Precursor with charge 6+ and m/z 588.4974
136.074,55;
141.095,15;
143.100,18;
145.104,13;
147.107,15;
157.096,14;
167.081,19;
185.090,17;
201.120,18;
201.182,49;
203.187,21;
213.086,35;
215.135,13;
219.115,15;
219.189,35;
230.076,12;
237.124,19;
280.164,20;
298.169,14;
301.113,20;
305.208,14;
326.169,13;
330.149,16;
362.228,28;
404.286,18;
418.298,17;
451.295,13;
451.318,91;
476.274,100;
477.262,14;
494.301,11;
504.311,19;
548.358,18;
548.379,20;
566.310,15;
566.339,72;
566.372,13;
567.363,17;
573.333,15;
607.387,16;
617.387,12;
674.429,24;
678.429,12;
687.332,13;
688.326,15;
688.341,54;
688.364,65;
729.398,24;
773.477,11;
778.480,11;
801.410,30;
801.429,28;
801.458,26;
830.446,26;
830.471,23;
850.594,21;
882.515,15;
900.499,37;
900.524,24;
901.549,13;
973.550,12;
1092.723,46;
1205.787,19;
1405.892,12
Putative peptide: [iTRAQ8plex]-LK[iTRAQ8plex]LELAQFSELEAFAQFASDLDK[iTRAQ8plex]
Probability correct: 0.90
Elemental formula: C141[13C]21H257N36[15N]3O47; Calculated mass: 3524.9535 Da; Mass error: -3.6 ppm; Share of listed intensity explained: 17%
Peak labels: 418.298 b1, 451.318 y1, 566.339 y2, 850.594 b2, 1092.723 b4, 1205.787 b5

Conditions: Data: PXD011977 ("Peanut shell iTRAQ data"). Sample source (organism): Arachis hypogaea. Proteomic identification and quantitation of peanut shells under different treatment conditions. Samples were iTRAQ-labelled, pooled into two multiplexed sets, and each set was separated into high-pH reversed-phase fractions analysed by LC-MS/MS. Sample details: run type: fraction series; material: shell; extract: high-pH reversed-phase peptide fraction; itraq channels: mixed treatment conditions. The protease here was trypsin. Data were collected on TripleTOF 5600.